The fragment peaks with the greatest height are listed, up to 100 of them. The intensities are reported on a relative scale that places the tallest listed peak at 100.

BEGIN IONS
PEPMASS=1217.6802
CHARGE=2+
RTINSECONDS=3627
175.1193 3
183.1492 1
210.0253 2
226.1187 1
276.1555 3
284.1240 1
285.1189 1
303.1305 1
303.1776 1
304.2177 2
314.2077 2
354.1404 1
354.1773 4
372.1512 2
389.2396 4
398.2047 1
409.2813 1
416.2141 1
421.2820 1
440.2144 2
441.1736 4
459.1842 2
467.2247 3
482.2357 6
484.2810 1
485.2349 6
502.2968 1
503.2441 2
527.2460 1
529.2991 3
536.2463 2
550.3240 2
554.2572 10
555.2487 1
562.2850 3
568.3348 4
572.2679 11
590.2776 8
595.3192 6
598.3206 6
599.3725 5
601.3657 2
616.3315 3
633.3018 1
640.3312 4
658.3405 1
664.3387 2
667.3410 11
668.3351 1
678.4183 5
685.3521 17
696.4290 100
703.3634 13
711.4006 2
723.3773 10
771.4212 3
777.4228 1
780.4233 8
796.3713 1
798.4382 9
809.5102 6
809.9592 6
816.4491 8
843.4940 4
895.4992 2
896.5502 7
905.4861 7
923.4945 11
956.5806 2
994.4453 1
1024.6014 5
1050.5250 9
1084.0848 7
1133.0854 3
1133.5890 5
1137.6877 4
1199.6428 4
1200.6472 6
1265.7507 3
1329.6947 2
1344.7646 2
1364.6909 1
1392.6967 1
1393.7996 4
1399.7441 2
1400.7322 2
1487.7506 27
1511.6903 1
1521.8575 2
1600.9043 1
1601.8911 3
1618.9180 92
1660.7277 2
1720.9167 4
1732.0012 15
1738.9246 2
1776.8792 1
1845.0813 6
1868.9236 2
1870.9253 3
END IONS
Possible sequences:
1) SSAGSSLLLPQQQLQSLPPLLEK | 99%
Calculated mass: 2433.3479 Da
Precursor mass error: -0.8 ppm
Matched intensity: 65%
Protein: Uncharacterized tRNA/rRNA methyltransferase slr1673 (slr1673, P74261)
Species: Synechocystis sp.
Identified fragments: 226.1187 is int. PQ; 276.1555 is y2; 285.1189 is b4-H2O; 303.1305 is b4; 314.2077 is int. SLL; 354.1773 is int. PQQ; 372.1512 is b5-H2O; 389.2396 is y3; 421.2820 is int. LPPL; 459.1842 is b6-H2O; 482.2357 is int. PQQQ; 550.3240 is int. PPLLE; 562.2850 is a7; 572.2679 is b7-H2O; 590.2776 is b7; 595.3192 is int. PQQQL; 599.3725 is y5; 678.4183 is y6-H2O; 685.3521 is b8-H2O; 696.4290 is y6; 703.3634 is b8; 723.3773 is int. PQQQLQ; 798.4382 is b9-H2O; 809.5102 is y7; 809.9592 is y14^2; 816.4491 is b9; 895.4992 is b10-H2O; 896.5502 is y8; 1024.6014 is y9; 1137.6877 is y10; 1265.7507 is y11; 1393.7996 is y12; 1521.8575 is y13; 1600.9043 is y14-H2O; 1601.8911 is y14-NH3; 1618.9180 is y14; 1720.9167 is b17-H2O; 1732.0012 is y15; 1738.9246 is b17; 1845.0813 is y16

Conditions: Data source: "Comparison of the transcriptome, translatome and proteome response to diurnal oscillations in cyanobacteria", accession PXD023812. The biological source of the sample is Synechocystis sp. PCC 6803 substr. GT-I. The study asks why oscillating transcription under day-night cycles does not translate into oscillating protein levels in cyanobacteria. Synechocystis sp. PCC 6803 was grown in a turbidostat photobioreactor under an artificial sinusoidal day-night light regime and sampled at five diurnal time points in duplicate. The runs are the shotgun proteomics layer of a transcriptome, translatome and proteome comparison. Sample conditions: strain: PCC 6803 substrain GT-I; material: cells; medium: BG-11; setting: turbidostat photobioreactor, artificial day-night light regime, 7% CO2. The proteins underwent trypsin digestion. Recorded with HCD fragmentation (instrument: Q Exactive HF).